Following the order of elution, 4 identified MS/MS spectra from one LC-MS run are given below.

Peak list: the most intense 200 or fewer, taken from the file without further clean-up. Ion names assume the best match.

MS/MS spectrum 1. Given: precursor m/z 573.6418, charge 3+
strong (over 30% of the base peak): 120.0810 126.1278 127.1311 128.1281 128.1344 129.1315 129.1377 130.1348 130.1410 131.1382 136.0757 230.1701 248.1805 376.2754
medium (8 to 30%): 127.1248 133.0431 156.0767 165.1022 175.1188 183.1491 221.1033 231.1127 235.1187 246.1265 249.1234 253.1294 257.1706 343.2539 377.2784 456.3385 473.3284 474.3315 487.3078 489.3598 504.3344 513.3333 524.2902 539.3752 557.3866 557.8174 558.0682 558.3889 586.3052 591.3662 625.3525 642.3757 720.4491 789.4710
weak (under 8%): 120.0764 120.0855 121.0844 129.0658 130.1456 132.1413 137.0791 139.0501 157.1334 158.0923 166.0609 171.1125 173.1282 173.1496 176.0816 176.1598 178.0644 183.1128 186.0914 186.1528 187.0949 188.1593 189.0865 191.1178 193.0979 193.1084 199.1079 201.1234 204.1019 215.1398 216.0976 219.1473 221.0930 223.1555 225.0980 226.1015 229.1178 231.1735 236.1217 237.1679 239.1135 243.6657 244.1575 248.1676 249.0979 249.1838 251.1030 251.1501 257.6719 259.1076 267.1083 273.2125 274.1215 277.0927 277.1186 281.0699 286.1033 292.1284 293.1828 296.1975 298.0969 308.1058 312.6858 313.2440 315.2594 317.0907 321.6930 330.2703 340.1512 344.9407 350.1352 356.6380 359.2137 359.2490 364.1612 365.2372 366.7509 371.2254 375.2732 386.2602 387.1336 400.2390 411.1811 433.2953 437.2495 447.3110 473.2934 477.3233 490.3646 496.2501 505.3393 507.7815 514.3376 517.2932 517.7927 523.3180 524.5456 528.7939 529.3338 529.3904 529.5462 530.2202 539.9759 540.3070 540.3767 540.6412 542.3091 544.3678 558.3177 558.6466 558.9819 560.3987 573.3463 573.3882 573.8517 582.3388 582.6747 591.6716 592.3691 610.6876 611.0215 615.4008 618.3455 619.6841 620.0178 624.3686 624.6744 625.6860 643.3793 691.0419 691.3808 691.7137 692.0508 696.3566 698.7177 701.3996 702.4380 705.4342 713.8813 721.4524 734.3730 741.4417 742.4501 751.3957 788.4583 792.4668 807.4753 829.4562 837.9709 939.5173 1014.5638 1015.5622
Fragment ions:
y1 376.2754
y2 504.3344
y3 591.3662
y4 751.3957
b1 343.2539
b2 456.3385
b3 557.3866
b4 720.4491
b5 807.4753
y1-17 359.2490
y2-17 487.3078
y2-17^2+ 244.1575
y4-17 734.3730
b3-18 539.3752
b4-18 702.4380
b5-18 789.4710
a1 315.2594
a3 529.3904
imm. C(cam) 133.0431
imm. Y 136.0757
intact tag 230.1701
reporter ion 126.1278
reporter ion 127.1248
reporter ion 127.1311
reporter ion 128.1281
reporter ion 128.1344
reporter ion 129.1315
reporter ion 129.1377
reporter ion 130.1348
reporter ion 130.1410
reporter ion 130.1456
reporter ion 131.1382
reporter ion iso1 132.1413
imm. Y iso1 137.0791
intact tag iso1 231.1735
y1 iso1 377.2784
y2 iso1 505.3393
b3-18 iso1 540.3767
y3 iso1 592.3691
b4 iso1 721.4524
Shortlist:
1) (+229.16)-ILTYSC(+57.02)C(+57.02)SQK(+229.16) picked at isotope +1	secure, 99%
Share of listed intensity explained: 51%

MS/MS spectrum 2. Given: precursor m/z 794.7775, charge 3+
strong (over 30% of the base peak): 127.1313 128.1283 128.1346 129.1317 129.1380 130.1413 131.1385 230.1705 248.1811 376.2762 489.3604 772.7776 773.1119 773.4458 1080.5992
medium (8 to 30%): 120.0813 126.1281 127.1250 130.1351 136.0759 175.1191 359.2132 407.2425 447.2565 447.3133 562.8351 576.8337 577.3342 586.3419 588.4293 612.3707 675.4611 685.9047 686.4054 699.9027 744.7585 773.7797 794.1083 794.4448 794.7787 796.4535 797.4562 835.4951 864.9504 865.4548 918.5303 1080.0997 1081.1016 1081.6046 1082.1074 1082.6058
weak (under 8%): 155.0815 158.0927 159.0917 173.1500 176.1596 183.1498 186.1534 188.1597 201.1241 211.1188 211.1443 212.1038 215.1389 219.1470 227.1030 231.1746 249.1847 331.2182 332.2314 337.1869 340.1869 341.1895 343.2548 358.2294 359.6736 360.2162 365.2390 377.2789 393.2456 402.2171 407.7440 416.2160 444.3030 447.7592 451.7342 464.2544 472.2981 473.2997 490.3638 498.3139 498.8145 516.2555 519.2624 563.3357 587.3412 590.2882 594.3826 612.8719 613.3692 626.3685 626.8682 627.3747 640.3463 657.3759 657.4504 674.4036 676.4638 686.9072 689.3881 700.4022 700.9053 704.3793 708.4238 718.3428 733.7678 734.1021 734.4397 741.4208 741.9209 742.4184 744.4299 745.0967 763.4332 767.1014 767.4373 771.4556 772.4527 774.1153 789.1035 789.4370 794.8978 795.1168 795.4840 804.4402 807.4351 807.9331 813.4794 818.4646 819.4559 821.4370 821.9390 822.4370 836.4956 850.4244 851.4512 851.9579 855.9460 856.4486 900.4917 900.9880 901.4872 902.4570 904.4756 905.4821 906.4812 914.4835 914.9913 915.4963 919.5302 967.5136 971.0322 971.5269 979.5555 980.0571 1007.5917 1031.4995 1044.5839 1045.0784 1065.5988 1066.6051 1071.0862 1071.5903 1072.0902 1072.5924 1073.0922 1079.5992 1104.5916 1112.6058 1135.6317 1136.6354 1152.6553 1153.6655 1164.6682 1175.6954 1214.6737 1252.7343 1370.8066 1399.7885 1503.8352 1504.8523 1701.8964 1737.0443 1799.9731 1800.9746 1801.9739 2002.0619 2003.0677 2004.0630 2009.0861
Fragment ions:
y1 376.2762
y2 489.3604
y3 588.4293
y4 675.4611
y5 835.4951
b1 359.2132
b2 472.2981
b3 586.3419
b4 657.3759
b5 813.4794
b5^2+ 407.2425
b8 1152.6553
b8^2+ 576.8337
b9^2+ 626.3685
b10^2+ 699.9027
y4-18 657.4504
y5-17 818.4646
y6-64 918.5303
y7-64 1065.5988
y8-64 1164.6682
b4-17 640.3463
b5-17 796.4535
b6-17^2+ 447.2565
b8-17 1135.6317
a1 331.2182
a2 444.3030
prec-64^3+ 772.7776
prec^3+ 794.1083
internal-PLE 340.1869
imm. F 120.0813
intact tag 230.1705
reporter ion 126.1281
reporter ion 127.1250
reporter ion 127.1313
reporter ion 128.1283
reporter ion 128.1346
reporter ion 129.1317
reporter ion 129.1380
reporter ion 130.1351
reporter ion 130.1413
reporter ion 131.1385
intact tag iso1 231.1746
internal-PLE iso1 341.1895
b1 iso1 360.2162
y1 iso1 377.2789
b5^2+ iso1 407.7440
b6-17^2+ iso1 447.7592
b2 iso1 473.2997
y2 iso1 490.3638
b8^2+ iso1 577.3342
b3 iso1 587.3412
b9^2+ iso1 626.8682
b9^2+ iso2 627.3747
y4 iso1 676.4638
b10^2+ iso1 700.4022
b10^2+ iso2 700.9053
prec-64^3+ iso1 773.1119
prec-64^3+ iso2 773.4458
prec-64^3+ iso3 773.7797
prec^3+ iso1 794.4448
prec^3+ iso2 794.7787
prec^3+ iso3 795.1168
b5-17 iso1 797.4562
y5 iso1 836.4956
y6-64 iso1 919.5302
y7-64 iso1 1066.6051
b8-17 iso1 1136.6354
b8 iso1 1153.6655
Shortlist:
1) (+229.16)-ELNARPLEVFM(+15.99)C(+57.02)SVLK(+229.16) picked at isotope +2	secure, 99%
Share of listed intensity explained: 63%

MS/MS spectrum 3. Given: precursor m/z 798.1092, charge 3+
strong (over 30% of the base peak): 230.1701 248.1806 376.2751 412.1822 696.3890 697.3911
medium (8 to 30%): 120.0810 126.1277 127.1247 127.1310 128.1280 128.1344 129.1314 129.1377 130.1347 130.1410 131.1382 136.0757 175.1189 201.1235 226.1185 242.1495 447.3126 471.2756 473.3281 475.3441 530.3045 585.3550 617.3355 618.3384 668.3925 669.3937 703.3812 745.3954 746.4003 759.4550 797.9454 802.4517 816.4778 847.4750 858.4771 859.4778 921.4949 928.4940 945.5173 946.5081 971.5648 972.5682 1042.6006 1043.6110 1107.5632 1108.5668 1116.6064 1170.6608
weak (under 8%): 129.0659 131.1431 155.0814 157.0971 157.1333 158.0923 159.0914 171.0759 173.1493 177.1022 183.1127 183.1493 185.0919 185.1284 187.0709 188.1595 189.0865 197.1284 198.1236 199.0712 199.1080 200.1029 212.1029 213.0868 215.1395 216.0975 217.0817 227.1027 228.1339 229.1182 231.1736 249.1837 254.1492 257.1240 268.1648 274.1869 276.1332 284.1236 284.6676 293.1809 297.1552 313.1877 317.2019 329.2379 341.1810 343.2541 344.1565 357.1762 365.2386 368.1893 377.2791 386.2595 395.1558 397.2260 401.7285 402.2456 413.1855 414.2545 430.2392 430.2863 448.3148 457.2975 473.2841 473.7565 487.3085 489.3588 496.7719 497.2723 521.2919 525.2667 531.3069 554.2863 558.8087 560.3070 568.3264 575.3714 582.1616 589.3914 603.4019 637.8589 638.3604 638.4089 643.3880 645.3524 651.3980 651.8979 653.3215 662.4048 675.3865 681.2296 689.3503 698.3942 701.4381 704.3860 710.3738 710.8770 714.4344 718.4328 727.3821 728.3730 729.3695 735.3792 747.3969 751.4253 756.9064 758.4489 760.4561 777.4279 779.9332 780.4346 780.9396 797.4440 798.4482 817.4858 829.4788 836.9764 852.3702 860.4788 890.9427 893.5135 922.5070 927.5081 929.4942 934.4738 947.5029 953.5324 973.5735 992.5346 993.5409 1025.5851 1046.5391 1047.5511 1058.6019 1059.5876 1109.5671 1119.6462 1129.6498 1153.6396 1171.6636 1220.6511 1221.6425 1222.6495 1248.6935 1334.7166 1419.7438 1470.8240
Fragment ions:
y1 376.2751
y2 447.3126
y3 575.3714
y4 662.4048
y5 759.4550
y6 816.4778
y7 945.5173
y8 1058.6019
y9 1129.6498
b1 317.2019
b2 430.2863
b3 487.3085
b5 703.3812
b6 802.4517
b8 946.5081
b9 1059.5876
b10 1116.6064
b12 1334.7166
y7-18 927.5081
y8-17^2+ 521.2919
b8-18 928.4940
a5 675.3865
internal-GFA 276.1332
internal-EGP 284.1236
imm. F 120.0810
intact tag 230.1701
reporter ion 126.1277
reporter ion 127.1247
reporter ion 127.1310
reporter ion 128.1280
reporter ion 128.1344
reporter ion 129.1314
reporter ion 129.1377
reporter ion 130.1347
reporter ion 130.1410
reporter ion 131.1382
reporter ion 131.1431
intact tag iso1 231.1736
y1 iso1 377.2791
y2 iso1 448.3148
b5 iso1 704.3860
y5 iso1 760.4561
y6 iso1 817.4858
b8-18 iso1 929.4942
b8 iso1 947.5029
Shortlist:
1) (+229.16)-SIGSEVGSLGFAIEGPSQAK(+229.16)	secure, 99%
Share of listed intensity explained: 34%

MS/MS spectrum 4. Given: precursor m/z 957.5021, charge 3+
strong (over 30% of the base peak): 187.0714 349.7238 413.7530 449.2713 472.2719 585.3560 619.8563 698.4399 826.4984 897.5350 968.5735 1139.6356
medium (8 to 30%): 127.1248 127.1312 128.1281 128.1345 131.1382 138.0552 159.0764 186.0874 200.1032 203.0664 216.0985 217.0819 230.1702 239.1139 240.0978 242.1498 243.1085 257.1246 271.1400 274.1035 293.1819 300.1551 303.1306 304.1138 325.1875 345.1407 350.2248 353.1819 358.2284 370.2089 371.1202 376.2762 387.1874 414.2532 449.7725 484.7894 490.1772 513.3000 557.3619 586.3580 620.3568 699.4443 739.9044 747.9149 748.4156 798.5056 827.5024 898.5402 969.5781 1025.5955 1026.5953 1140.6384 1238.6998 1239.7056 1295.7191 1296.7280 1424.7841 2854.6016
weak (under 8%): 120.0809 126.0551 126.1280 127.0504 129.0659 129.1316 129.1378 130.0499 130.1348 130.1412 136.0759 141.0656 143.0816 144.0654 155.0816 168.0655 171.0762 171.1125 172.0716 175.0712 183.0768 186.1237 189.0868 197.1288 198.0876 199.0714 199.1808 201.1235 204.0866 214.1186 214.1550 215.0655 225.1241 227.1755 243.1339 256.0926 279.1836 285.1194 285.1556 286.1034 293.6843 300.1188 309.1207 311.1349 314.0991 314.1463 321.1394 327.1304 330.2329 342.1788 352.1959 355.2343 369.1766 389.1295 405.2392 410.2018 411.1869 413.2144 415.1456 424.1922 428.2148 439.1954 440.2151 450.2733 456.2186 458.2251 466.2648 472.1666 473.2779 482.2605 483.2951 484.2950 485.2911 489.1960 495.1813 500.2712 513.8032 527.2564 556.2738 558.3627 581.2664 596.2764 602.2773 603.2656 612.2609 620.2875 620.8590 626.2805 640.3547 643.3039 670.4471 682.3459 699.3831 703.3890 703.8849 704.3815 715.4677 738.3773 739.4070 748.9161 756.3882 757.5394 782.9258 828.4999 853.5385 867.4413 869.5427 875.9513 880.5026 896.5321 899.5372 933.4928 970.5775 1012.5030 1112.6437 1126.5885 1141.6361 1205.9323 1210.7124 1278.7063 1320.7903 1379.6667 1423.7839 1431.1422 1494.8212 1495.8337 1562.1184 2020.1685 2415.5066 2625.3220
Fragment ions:
b1 358.2284
b2 472.2719
b3 585.3560
b4 698.4399
b5 826.4984
b6 897.5350
b7 968.5735
b8 1025.5955
b9 1139.6356
b10 1238.6998
b11 1295.7191
b12 1423.7839
b13 1494.8212
y2-18 217.0819
y3-18 304.1138
y5-18 490.1772
y6-18 603.2656
b6-17 880.5026
b11-17 1278.7063
a1 330.2329
a3 557.3619
a4 670.4471
a5 798.5056
a6 869.5427
a10 1210.7124
internal-AG 129.0659
internal-AS-18 141.0656
internal-AA 143.0816
internal-AS 159.0764
internal-IG 171.1125
internal-GN 172.0716
internal-SD-28 175.0712
internal-GQ 186.0874
internal-NV-28 186.1237
internal-GE 187.0714
internal-ASG-18 198.0876
internal-LL-28 199.1808
internal-QA 200.1032
internal-SD 203.0664
internal-NV 214.1186
internal-LQ-28 214.1550
internal-ASG 216.0985
internal-EL-18 225.1241
internal-LL 227.1755
internal-LQ 242.1498
internal-AGN 243.1085
internal-EL 243.1339
internal-SGE-18 256.0926
internal-QQ 257.1246
internal-QAA 271.1400
internal-SGE 274.1035
internal-VGQ 285.1556
internal-GEL 300.1551
internal-AAGN 314.1463
internal-AGNV 342.1788
internal-ASGE 345.1407
internal-LLQ 355.2343
internal-LQQ 370.2089
internal-SGEL 387.1874
internal-GESD 389.1295
internal-QIGE 428.2148
internal-LLQQ 483.2951
intact tag 230.1702
reporter ion 126.1280
reporter ion 127.1248
reporter ion 127.1312
reporter ion 128.1281
reporter ion 128.1345
reporter ion 129.1316
reporter ion 129.1378
reporter ion 130.1348
reporter ion 130.1412
reporter ion 131.1382
b2 iso1 473.2779
a3 iso1 558.3627
b3 iso1 586.3580
b4 iso1 699.4443
b5 iso1 827.5024
b5 iso2 828.4999
b6 iso1 898.5402
b6 iso2 899.5372
b7 iso1 969.5781
b7 iso2 970.5775
b8 iso1 1026.5953
b9 iso1 1140.6384
b9 iso2 1141.6361
b10 iso1 1239.7056
b11 iso1 1296.7280
b13 iso1 1495.8337
Shortlist:
1) (+229.16)-QNLLQAAGNVGQASGELLQQIGESDT	probable, 90%
Share of listed intensity explained: 63%

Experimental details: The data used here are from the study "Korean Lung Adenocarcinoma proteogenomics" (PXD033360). The sample derives from Homo sapiens. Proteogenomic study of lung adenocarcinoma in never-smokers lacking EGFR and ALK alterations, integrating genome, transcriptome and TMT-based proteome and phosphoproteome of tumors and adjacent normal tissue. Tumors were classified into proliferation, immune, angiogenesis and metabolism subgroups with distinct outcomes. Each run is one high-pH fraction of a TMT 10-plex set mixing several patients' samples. Proteolysis: trypsin. The spectra come from Q Exactive, and fragmentation was by HCD.